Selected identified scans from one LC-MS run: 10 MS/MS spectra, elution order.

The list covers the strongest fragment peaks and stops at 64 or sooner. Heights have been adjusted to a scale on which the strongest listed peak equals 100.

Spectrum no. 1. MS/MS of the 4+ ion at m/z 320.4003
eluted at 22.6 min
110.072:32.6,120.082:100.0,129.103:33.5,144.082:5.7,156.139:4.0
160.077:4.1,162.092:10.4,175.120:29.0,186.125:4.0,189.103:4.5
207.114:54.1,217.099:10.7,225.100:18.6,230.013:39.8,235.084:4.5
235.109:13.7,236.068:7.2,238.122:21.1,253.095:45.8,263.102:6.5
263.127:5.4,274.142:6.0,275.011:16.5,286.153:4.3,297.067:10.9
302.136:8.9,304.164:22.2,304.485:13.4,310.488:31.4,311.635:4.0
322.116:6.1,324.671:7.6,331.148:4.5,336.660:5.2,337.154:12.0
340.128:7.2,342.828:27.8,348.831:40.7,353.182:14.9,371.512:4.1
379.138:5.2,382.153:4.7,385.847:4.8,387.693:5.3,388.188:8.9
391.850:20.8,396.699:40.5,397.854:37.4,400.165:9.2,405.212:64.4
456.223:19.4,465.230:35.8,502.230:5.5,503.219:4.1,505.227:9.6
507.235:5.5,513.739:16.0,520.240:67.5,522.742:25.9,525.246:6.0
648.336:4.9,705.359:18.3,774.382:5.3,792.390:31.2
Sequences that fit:
1. SFDHSGKDTER, very high
Elemental formula: C52H79N17O21 | Theoretical neutral mass: 1277.5636 Da | Organism: Homo sapiens
Peak assignments:
120.082	imm. F
520.240	y4
405.212	y3
207.114	a2
253.095	internal DH
348.831	y9³⁺
396.699	y7²⁺
397.854	y10³⁺
465.230	y8²⁺
110.072	imm. H
310.488	y8³⁺
792.390	y7
175.120	y1
522.742	y9²⁺
304.164	y2
456.223	y8-H2O²⁺
225.100	internal HS
705.359	y6
513.739	y9-H2O²⁺
353.182	y6²⁺
235.109	b2
217.099	b2-H2O
400.165	internal FDH
388.188	y3-NH3
324.671	y5²⁺
340.128	internal DHS
263.102	internal FD
322.116	internal DHS-H2O
502.230	y4-H2O
774.382	y7-H2O
387.693	y7-H2O²⁺
648.336	y5
286.153	y2-H2O
186.125	internal GK

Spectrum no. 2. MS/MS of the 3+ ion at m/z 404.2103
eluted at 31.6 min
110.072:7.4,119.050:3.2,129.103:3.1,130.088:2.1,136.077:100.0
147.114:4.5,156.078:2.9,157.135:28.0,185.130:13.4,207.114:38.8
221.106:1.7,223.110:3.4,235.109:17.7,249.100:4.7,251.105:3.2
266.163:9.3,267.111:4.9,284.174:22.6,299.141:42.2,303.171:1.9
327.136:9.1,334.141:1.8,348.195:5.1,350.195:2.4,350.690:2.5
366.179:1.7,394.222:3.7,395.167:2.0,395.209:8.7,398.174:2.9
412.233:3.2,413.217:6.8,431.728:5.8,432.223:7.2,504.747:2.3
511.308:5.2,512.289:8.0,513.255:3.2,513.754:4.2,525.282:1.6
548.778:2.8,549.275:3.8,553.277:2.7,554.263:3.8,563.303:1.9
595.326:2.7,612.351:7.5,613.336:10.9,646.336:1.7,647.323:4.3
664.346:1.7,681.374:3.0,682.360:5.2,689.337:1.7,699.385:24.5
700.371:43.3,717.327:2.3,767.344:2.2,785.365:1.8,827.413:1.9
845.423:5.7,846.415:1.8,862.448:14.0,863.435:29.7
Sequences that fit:
1. LAYYSTVQ[Deamidated]HK, very high
Elemental formula: C56H83N13O17 | Theoretical neutral mass: 1209.6030 Da | Organism: Homo sapiens
Peak assignments:
136.077	imm. Y
700.371	y6
299.141	internal YY-CO
207.114	y3²⁺
863.435	y7
157.135	a2
284.174	y2
235.109	internal AY
185.130	b2
613.336	y5
266.163	y2-H2O
327.136	internal YY
395.209	y3-H2O
512.289	y4
110.072	imm. H
432.223	y7²⁺
413.217	y3
845.423	y7-H2O
682.360	y6-H2O
348.195	b3
267.111	internal Q[Deamidated]H
147.114	y1
513.754	y8²⁺
549.275	y9²⁺
223.110	internal YS-CO
251.105	internal YS
129.103	y1-H2O
398.174	internal AYY
595.326	y5-H2O
350.690	y6²⁺
504.747	y8-H2O²⁺
130.088	y1-NH3
846.415	y7-NH3
366.179	internal VQ[Deamidated]H

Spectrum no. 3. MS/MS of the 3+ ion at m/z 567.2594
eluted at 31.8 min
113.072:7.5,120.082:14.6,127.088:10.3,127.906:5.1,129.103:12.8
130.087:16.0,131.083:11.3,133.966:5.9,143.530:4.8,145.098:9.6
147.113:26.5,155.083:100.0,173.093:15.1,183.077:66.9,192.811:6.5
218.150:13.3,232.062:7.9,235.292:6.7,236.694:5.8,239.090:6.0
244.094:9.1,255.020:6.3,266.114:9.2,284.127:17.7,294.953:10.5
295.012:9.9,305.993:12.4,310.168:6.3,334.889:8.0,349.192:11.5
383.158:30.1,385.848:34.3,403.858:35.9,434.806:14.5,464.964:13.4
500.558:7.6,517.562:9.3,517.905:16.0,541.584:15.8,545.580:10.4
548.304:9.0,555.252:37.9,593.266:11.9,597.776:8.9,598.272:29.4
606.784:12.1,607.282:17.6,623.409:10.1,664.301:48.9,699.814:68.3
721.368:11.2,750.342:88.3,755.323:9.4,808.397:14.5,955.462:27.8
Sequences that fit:
1. [Acetyl]-SATADQEFSKEDMAK, very high
Elemental formula: C70H110N18O29S | Theoretical neutral mass: 1698.7407 Da | Organism: Homo sapiens
Peak assignments:
750.342	y13²⁺
699.814	y12²⁺
183.077	b2-H2O
664.301	y11²⁺
598.272	y10-NH3²⁺
955.462	y8
147.113	y1
284.127	b3-H2O
607.282	y10²⁺+i
130.087	y1-NH3
173.093	a2
120.082	imm. F
808.397	y7
218.150	y2
129.103	y1-H2O
606.784	y10²⁺
593.266	y5
349.192	y3
721.368	y6
244.094	internal DQ
597.776	y10-H2O²⁺

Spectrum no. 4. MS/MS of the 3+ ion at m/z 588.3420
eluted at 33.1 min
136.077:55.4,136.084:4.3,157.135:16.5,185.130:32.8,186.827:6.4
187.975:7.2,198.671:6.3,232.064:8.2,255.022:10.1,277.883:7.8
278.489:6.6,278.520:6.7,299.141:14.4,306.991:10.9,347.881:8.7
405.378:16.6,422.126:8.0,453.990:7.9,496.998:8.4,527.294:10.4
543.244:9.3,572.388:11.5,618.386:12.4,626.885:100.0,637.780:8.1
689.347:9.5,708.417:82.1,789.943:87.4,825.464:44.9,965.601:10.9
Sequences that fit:
1. LAYYSTVQHKVAKVR, high
Elemental formula: C81H131N23O21 | Theoretical neutral mass: 1761.9890 Da | Organism: Homo sapiens
Peak assignments:
626.885	y11²⁺
789.943	y13²⁺
708.417	y12²⁺
136.077	imm. Y
825.464	y14²⁺
185.130	b2
157.135	a2
572.388	y5
965.601	y8

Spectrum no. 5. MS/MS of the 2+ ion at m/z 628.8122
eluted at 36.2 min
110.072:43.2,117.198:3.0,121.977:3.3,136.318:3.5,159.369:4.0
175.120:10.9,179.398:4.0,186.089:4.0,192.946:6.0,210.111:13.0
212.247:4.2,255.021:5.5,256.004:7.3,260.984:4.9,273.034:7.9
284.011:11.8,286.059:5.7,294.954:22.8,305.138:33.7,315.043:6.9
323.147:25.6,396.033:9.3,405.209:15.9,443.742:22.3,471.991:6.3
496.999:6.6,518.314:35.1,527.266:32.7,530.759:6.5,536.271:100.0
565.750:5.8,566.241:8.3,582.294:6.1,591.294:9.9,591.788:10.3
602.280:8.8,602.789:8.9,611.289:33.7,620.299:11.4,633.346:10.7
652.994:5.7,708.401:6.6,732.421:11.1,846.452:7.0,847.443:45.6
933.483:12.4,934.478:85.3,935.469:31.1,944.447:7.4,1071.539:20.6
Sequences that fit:
1. GQHSN[Deamidated]VDMLVR, very high
Elemental formula: C51H85N17O18S | Theoretical neutral mass: 1255.5979 Da | Organism: Homo sapiens
Peak assignments:
536.271	y9²⁺
934.478	y8
847.443	y7
110.072	imm. H
518.314	y4
305.138	b3-H2O
527.266	y9-H2O²⁺
323.147	b3
1071.539	y9
620.299	p-NH3²⁺
732.421	y6
175.120	y1
633.346	y5
591.788	y10-NH3²⁺
591.294	y10-H2O²⁺
186.089	b2

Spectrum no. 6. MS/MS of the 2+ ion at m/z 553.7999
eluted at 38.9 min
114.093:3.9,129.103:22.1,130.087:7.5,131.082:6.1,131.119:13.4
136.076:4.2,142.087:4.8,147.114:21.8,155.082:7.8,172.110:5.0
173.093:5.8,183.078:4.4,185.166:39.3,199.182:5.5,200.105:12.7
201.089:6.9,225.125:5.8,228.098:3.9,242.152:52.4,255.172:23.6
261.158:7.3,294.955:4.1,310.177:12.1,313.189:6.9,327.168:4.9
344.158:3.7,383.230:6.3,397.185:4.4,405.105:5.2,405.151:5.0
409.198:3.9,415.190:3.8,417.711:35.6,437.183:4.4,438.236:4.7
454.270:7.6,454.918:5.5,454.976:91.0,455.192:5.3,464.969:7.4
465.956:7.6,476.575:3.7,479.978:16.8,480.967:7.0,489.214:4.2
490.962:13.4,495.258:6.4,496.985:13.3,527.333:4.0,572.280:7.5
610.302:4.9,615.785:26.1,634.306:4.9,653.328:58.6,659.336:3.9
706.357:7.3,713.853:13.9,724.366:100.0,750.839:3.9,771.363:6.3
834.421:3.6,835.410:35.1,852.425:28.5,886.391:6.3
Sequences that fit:
1. [Acetyl]-VIQATGGGAYK, very high
Elemental formula: C49H79N13O16 | Theoretical neutral mass: 1105.5768 Da | Organism: Homo sapiens
Peak assignments:
724.366	y8
653.328	y7
242.152	internal IQ
417.711	y9-H2O²⁺
852.425	y9
255.172	b2
129.103	y1-H2O
147.114	y1
200.105	internal QA
310.177	y2
155.082	internal AT-H2O
454.270	b4
130.087	y1-NH3
706.357	y8-H2O
313.189	internal IQA
495.258	y5
383.230	b3
173.093	internal AT
172.110	internal QA-CO
327.168	y7²⁺
142.087	b1
438.236	y4
136.076	imm. Y
114.093	a1
834.421	y9-H2O

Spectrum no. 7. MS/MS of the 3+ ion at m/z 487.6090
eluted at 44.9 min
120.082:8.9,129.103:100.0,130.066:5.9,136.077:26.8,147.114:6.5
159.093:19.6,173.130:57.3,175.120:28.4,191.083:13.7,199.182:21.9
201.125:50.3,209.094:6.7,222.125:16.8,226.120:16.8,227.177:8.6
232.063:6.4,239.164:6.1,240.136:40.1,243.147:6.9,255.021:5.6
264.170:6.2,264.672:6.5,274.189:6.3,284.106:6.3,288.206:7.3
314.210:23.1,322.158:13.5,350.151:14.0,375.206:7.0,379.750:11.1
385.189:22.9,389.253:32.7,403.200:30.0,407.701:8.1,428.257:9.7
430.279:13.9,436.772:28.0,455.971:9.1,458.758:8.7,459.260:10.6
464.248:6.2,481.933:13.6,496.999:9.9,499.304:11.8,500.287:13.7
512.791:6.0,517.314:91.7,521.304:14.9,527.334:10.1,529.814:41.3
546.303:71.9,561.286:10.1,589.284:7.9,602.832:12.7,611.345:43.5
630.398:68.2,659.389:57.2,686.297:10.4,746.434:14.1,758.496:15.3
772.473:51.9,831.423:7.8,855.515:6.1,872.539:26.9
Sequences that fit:
1. [Gln->pyro-Glu]-QKYWNKLQTLR, very high
Elemental formula: C68H105N19O17 | Theoretical neutral mass: 1459.7936 Da | Organism: Homo sapiens
Peak assignments:
517.314	y4
630.398	y5
611.345	y9²⁺
529.814	y8²⁺
240.136	b2
389.253	y3
403.200	b3
175.120	y1
436.772	y7²⁺
872.539	y7
136.077	imm. Y
385.189	b3-H2O
159.093	imm. W
222.125	b2-H2O
758.496	y6
521.304	y8-NH3²⁺
350.151	internal YW
500.287	y4-NH3
481.933	p-NH3³⁺
322.158	internal YW-CO
602.832	y9-NH3²⁺
499.304	y4-H2O
379.750	y6²⁺
686.297	b5-NH3
561.286	a4
428.257	y7-NH3²⁺
407.701	b6-NH3²⁺
589.284	b4
831.423	b6
288.206	y2
375.206	a3
243.147	internal NK
464.248	b7-NH3²⁺
855.515	y7-NH3

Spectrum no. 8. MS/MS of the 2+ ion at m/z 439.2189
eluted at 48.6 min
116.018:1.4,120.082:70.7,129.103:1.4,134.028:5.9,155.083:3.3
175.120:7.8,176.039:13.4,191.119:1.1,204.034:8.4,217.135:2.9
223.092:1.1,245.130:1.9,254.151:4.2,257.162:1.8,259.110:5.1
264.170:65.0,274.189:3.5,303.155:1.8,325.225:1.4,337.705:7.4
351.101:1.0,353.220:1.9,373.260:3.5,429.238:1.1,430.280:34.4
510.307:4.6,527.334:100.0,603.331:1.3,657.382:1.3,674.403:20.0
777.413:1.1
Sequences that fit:
1. [Carbamyl]-C[Carbamidomethyl]FPGVVR, high
Elemental formula: C38H60N12O10S | Theoretical neutral mass: 876.4276 Da | Organism: Homo sapiens
Peak assignments:
527.334	y5
120.082	imm. F
264.170	y5²⁺
430.280	y4
674.403	y6
175.120	y1
337.705	y6²⁺
510.307	y5-NH3
254.151	internal PGV
373.260	y3
274.189	y2
155.083	internal PG
217.135	internal FP-CO
353.220	internal PGVV
245.130	internal FP
257.162	y2-NH3
657.382	y6-NH3

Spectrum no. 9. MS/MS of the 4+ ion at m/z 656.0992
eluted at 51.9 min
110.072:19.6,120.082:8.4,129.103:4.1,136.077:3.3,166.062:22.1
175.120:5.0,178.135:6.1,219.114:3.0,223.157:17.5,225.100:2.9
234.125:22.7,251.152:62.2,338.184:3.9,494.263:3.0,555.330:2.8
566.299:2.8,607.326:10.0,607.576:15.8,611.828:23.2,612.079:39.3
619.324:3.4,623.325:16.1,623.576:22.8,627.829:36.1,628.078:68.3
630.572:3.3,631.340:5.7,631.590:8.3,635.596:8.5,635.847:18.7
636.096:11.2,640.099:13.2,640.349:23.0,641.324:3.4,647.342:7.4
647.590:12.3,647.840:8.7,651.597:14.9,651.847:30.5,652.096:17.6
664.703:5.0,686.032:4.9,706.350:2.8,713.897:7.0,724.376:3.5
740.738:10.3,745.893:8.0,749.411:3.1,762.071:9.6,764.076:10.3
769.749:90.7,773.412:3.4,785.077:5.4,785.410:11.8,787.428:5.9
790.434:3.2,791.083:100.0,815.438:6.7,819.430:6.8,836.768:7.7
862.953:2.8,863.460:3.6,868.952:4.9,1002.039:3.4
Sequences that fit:
1. LHSLDRVYFGGFFIRGHPVTM[Oxidation]R, high
Elemental formula: C121H181N35O29S | Theoretical neutral mass: 2620.3485 Da | Organism: Homo sapiens
Peak assignments:
791.083	y20³⁺
628.078	y21⁴⁺+i
251.152	b2
627.829	y21⁴⁺
651.847	p-NH3⁴⁺
640.349	p-CH4SO⁴⁺+i
110.072	imm. H
652.096	p-NH3⁴⁺+i
223.157	a2
623.325	b11²⁺
651.597	p-H2O⁴⁺
640.099	p-CH4SO⁴⁺
762.071	y19³⁺
120.082	imm. F
745.893	y13²⁺
836.768	y21³⁺
713.897	y13-CH4SO²⁺
819.430	y14²⁺
787.428	y14-CH4SO²⁺
175.120	y1
686.032	y17³⁺
338.184	b3
724.376	y18³⁺
619.324	y5
1002.039	b17²⁺
136.077	imm. Y
749.411	y7-CH4SO
566.299	b5
555.330	y5-CH4SO

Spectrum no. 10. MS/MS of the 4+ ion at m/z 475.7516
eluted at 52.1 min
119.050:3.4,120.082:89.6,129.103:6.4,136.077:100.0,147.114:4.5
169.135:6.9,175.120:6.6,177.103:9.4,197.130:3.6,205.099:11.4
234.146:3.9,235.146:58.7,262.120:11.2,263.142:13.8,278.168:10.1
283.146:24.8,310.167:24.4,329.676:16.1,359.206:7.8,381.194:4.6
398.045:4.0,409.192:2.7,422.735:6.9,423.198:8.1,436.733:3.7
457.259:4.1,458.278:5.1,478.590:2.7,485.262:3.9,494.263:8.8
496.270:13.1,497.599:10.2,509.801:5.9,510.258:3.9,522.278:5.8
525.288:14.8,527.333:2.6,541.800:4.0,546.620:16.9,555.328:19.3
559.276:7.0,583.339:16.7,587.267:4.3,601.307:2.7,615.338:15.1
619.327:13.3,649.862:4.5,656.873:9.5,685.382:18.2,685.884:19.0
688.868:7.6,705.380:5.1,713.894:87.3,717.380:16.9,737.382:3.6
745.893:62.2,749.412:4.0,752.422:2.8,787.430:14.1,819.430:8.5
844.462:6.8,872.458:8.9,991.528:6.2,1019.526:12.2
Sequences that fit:
1. VYFGGFFIRGHPVTM[Oxidation]R, very high
Elemental formula: C90H130N24O20S | Theoretical neutral mass: 1898.9614 Da | Organism: Homo sapiens
Peak assignments:
136.077	imm. Y
120.082	imm. F
713.894	y13-CH4SO²⁺
745.893	y13²⁺
235.146	a2
310.167	y5²⁺
555.328	y5-CH4SO
685.884	y12-CH4SO²⁺+i
685.382	y12-CH4SO²⁺
546.620	y14³⁺
717.380	y12²⁺
583.339	y10-CH4SO²⁺
615.338	y10²⁺
787.430	y14-CH4SO²⁺
263.142	b2
619.327	y5
205.099	internal FG
262.120	internal FGG
497.599	y13³⁺
278.168	y5-CH4SO²⁺
656.873	y11-CH4SO²⁺
177.103	internal FG-CO
819.430	y14²⁺
423.198	y3
359.206	y3-CH4SO
688.868	y11²⁺
169.135	internal PV-CO
175.120	y1
509.801	y9-CH4SO²⁺
522.278	y4
458.278	y4-CH4SO
541.800	y9²⁺
749.412	y7-CH4SO
485.262	y8²⁺
737.382	y13-NH3²⁺
197.130	internal PV
409.192	internal FGGF
478.590	y12³⁺
601.307	y5-H2O

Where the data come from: Taxon: Homo sapiens. Digestion was done with trypsin. Precursors were fragmented using HCD.